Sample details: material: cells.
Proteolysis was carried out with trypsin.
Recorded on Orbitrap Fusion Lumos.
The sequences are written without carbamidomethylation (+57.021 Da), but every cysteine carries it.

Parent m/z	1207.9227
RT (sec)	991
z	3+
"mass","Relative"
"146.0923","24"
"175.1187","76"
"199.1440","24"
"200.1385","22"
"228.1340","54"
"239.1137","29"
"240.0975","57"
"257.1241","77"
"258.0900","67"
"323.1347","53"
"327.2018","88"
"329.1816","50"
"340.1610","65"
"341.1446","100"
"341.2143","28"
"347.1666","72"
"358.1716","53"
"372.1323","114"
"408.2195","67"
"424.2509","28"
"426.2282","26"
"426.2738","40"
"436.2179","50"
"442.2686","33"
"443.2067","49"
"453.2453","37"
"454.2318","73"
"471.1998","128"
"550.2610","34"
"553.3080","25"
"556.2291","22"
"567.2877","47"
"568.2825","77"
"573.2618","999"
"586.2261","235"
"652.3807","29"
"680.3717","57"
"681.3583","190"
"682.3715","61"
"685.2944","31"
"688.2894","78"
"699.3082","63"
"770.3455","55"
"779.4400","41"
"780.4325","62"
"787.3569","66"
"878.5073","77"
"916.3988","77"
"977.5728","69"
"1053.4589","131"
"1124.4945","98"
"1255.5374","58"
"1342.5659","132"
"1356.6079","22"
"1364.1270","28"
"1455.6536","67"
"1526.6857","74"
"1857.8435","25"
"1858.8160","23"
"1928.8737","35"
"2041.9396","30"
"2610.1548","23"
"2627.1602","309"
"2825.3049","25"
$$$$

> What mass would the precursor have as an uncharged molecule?
Result 3620.746 Da; calc: (m/z − 1.00728) × 3.

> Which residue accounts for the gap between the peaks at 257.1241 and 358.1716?
A difference of 101.0475 is observed; it matches threonine (T), residue mass 101.0477.

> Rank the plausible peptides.
QQTINLVVVPCNVDIATTEALSMAHEVDPEGDR
Assignment confidence: 0.99

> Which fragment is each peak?
y1 at 175.1187 | int VV at 199.1440 | int IN-CO at 200.1385 | int IN at 228.1340 | b2-H2O at 239.1137 | b2-NH3 at 240.0975 | b2 at 257.1241 | int PC at 258.0900 | int NLV at 327.2018 | int TIN at 329.1816 | b3-H2O at 340.1610 | b3-NH3 at 341.1446 | y3 at 347.1666 | b3 at 358.1716 | int PCN at 372.1323 | int NLVV at 426.2738 | int TINL at 442.2686 | b4-H2O at 453.2453 | b4-NH3 at 454.2318 | int VPCN at 471.1998 | b5-H2O at 567.2877 | y5 at 573.2618 | int PCNVD at 586.2261 | b6-H2O at 680.3717 | b6-NH3 at 681.3583 | y6 at 688.2894 | int PCNVDI at 699.3082 | b7-H2O at 779.4400 | y7 at 787.3569 | b8-H2O at 878.5073 | y8 at 916.3988 | b9-H2O at 977.5728 | y9 at 1053.4589 | y10 at 1124.4945 | y11 at 1255.5374 | y12 at 1342.5659 | y13 at 1455.6536 | y14 at 1526.6857 | y18 at 1928.8737 | y19 at 2041.9396 | y24-NH3 at 2610.1548 | y24 at 2627.1602 | y26 at 2825.3049

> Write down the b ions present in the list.
b2 and b3.